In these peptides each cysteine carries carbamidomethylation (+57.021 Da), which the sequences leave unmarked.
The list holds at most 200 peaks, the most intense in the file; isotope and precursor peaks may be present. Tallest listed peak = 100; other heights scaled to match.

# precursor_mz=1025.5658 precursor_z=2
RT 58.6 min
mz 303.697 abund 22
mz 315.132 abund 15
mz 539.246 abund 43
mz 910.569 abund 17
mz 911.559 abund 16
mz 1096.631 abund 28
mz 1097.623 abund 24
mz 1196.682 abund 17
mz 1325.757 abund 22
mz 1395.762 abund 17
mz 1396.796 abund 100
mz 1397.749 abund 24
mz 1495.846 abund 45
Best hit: QEANLVAEVGEPLLEVLAR, probability 60%
Peak annotations: 315.132 [int(EAN)], 539.246 [b5-NH3], 910.569 [y8], 1096.631 [y10], 1395.762 [y13]

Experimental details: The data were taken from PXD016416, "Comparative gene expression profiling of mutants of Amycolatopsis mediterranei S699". Species sampled: Amycolatopsis mediterranei S699. Recorded for this sample: material: cells. Enzymatic digestion was performed using trypsin. What were the spectra measured on? Q Exactive.